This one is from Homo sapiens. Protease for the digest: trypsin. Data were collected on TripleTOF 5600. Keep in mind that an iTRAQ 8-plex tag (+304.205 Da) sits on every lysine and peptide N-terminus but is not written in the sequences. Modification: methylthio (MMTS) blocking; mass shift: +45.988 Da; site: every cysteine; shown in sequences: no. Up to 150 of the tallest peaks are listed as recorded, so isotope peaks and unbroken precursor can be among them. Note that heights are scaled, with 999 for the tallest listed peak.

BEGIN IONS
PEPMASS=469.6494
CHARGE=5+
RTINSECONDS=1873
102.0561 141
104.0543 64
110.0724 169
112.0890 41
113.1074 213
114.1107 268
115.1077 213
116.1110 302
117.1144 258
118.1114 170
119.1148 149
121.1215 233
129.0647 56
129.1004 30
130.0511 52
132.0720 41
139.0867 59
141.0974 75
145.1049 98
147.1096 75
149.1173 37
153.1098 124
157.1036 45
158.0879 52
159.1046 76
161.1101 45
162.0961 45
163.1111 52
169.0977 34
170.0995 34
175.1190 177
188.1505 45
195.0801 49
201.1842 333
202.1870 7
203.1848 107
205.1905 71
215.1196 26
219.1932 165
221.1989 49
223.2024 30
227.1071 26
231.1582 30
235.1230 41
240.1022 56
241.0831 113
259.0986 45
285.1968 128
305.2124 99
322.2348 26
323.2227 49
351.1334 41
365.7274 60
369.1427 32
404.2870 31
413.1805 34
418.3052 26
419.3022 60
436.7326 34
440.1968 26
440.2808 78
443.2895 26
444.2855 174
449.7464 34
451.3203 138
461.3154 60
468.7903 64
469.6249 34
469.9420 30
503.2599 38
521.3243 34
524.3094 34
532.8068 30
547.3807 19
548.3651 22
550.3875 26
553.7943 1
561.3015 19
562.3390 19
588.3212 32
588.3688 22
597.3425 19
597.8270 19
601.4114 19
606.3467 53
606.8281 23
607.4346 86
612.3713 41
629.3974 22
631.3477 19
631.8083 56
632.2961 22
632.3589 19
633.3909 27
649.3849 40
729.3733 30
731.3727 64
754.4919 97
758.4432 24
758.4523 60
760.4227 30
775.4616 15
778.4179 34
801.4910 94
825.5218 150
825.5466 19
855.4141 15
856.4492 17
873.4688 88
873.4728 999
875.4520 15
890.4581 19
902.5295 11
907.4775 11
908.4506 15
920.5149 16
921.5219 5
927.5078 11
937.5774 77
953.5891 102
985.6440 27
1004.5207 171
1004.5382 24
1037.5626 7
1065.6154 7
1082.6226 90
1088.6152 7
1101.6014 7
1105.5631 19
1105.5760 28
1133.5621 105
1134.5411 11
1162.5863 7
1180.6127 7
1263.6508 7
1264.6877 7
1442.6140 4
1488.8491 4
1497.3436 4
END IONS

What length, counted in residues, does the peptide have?
A total of 14 residues.

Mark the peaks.
175.1190 -> y1, 754.4919 -> y3, 825.5218 -> y4, 953.5891 -> y5, 1082.6226 -> y6, 606.3467 -> y7^2+, 461.3154 -> b1, 231.1582 -> b1^2+, 629.3974 -> b3, 758.4432 -> b4, 873.4728 -> b5, 1004.5207 -> b6, 1133.5621 -> b7, 631.8083 -> b8^2+, 1065.6154 -> y6-NH3, 532.8068 -> y6-H2O^2+, 597.3425 -> y7-H2O^2+, 597.8270 -> y7-NH3^2+, 612.3713 -> b3-NH3, 856.4492 -> b5-NH3, 601.4114 -> a3, 1105.5631 -> a7, 102.0561 -> imm E, 104.0543 -> imm M, 305.2124 -> whole tag, 113.1074 -> reporter, 114.1107 -> reporter, 115.1077 -> reporter, 116.1110 -> reporter, 117.1144 -> reporter, 118.1114 -> reporter, 119.1148 -> reporter, 121.1215 -> reporter

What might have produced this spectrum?
RPAEDMEEEQAFKR (0.99)

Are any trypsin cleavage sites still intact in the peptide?
Missed after K13; count 1.

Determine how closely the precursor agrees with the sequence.
m/z (calc) = 469.6493; error = +0.2 ppm.

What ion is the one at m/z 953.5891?
m/z 953.5891 = y5; the last 5 residues (QAFKR), charge 1+.